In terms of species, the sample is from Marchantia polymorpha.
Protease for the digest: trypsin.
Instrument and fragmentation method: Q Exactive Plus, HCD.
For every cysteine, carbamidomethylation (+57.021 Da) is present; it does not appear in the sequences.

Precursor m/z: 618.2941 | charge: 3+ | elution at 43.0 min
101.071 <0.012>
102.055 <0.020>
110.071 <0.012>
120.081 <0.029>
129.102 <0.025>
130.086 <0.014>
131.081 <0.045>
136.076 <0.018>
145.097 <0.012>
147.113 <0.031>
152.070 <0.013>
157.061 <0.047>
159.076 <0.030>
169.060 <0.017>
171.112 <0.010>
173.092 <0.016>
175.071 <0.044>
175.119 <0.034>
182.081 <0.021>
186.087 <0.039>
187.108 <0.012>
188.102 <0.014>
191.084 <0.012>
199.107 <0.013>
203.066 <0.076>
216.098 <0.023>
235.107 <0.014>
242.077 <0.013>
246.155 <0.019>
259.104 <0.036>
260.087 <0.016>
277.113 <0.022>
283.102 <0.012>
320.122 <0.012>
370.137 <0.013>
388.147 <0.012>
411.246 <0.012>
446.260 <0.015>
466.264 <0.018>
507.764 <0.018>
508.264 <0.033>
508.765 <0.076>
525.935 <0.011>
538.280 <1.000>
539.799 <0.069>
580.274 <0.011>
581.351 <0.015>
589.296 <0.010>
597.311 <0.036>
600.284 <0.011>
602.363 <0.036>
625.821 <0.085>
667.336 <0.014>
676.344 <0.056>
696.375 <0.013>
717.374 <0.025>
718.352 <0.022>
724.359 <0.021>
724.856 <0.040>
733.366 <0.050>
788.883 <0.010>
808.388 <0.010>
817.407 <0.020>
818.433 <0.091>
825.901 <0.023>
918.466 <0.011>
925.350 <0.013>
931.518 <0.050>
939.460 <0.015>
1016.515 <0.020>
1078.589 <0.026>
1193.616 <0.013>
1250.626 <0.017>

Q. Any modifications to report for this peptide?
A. Yes. On the peptide: deamidation on N8.

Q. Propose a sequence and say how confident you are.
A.
#1 SDGQNTGN[Deamidated]FITDRPTTK [99%]

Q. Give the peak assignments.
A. 101.07: imm. Q | 120.08: imm. F | 129.10: y1-H2O | 130.09: y1-NH3 | 147.11: y1 | 175.07: a2 | 203.07: b2 | 242.08: b3-H2O | 260.09: b3 | 320.12: internal-GN[Deamidated]F | 370.14: b4-H2O | 388.15: b4 | 446.26: y4 | 466.26: y8 2+ | 539.80: y9 2+ | 597.31: y10 2+ | 602.36: y5 | 625.82: y11 2+ | 667.34: y12-H2O 2+ | 676.34: y12 2+ | 724.36: y13-H2O 2+ | 724.86: y13-NH3 2+ | 733.37: y13 2+ | 788.88: y14-NH3 2+ | 818.43: y7 | 825.90: y15 2+ | 931.52: y8 | 1078.59: y9 | 1193.62: y10 | 1250.63: y11

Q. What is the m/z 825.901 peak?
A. At m/z 825.901: y15 2+, corresponding to the last 15 residues (GQNTGNFITDRPTTK), charge 2+.

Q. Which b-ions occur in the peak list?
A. b2, b3 and b4.